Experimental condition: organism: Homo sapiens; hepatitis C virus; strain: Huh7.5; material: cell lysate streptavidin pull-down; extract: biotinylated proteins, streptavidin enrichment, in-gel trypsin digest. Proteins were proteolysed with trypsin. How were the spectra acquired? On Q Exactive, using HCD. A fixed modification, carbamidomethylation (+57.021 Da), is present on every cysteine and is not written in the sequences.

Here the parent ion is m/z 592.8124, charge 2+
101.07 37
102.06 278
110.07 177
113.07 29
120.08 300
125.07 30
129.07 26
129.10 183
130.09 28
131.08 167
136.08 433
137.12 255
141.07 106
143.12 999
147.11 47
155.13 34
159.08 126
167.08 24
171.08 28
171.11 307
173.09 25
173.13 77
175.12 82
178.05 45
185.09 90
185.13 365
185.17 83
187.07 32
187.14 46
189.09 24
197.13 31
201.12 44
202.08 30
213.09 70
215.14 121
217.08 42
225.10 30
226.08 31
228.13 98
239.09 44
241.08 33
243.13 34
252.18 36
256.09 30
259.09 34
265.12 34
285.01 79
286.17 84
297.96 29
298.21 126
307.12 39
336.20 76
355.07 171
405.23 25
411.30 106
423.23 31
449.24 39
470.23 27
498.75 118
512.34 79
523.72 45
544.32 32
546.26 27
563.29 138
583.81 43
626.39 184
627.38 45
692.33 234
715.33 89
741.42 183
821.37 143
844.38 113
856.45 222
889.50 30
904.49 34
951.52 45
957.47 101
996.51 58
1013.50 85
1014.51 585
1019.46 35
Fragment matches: {"185.13": "y1", "298.21": "y2", "411.30": "y3", "512.34": "y4", "626.39": "y5", "741.42": "y6", "856.45": "y7", "1014.51": "y9", "171.11": "b2", "228.13": "b3", "996.51": "y9-18", "498.75": "y9-18(2+)", "143.12": "a2", "583.81": "p-18(2+)"}
Possible identities:
- GLGTDDNTLIR[Label:13C(6)15N(4)] (0.99)
Calculated mass: 1183.6072 Da
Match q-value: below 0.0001
Precursor neutral mass: 1183.610 Da
Order taken from the database: G1-L2